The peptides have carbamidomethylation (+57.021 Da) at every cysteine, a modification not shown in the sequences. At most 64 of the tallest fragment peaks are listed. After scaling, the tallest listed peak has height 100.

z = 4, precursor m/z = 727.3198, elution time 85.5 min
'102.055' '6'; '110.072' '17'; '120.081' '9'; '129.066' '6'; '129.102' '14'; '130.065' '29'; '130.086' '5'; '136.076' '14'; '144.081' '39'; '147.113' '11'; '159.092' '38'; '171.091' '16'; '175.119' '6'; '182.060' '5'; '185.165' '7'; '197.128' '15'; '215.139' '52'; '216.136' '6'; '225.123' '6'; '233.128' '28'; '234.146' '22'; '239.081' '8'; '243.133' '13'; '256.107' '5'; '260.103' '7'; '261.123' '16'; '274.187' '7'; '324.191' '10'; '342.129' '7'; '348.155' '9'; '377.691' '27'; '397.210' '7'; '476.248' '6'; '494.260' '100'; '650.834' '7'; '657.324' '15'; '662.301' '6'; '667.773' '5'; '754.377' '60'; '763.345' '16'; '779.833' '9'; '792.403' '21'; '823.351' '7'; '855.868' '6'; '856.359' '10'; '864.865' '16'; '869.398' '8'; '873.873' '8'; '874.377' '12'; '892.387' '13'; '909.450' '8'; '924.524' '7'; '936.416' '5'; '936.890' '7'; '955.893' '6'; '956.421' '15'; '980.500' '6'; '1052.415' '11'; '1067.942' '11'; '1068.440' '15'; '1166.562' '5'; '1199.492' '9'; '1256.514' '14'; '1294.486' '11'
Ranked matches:
1. EIVLNGHEEECHESTWSDPYPYSK 90%
PTMs: only the fixed ones
Elemental formula: C127H180N32O45S
Theoretical neutral mass: 2905.2501 Da
Share of listed intensity explained: 60%
Bonds covered: 8 of 23
Protein: 3 beta-hydroxysteroid dehydrogenase/Delta 5-->4-isomerase type 2 (Hsd3b2, P26149)
Residues: 136-159
Organism: Mus musculus
Stretches of unproven order: E1-I2, V3-S17
Annotated peaks:
y_4 494.260
y_6 754.377
a_2 215.139
immonium W 159.092
internal-PY-CO 233.128
y_6++ 377.691
y_2 234.146
immonium H 110.072
internal-PY 261.123
b_18-NH3++ 1068.440
y_5 657.324
immonium Y 136.076
y_1-H2O 129.102
b_2 243.133
b_15-H2O++ M+1 874.377
y_1 147.113
b_18-H2O++ 1067.942
b_3-H2O 324.191
b_13-H2O++ 779.833
internal-PYS 348.155
b_15-H2O++ 873.873
y_7 869.398
b_14-H2O++ 823.351
y_3 397.210
y_4-H2O 476.248
y_2-H2O 216.136
a_1 102.055
b_2-H2O 225.123
y_1-NH3 130.086

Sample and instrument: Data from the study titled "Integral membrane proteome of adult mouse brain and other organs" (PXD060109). Source species: Mus musculus. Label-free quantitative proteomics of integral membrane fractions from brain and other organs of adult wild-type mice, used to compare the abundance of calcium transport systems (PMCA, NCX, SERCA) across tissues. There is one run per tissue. Sample details: genotype: wild type; material: kidney; extract: integral membrane fraction (carbonate-extracted); time: adult. Digest: trypsin.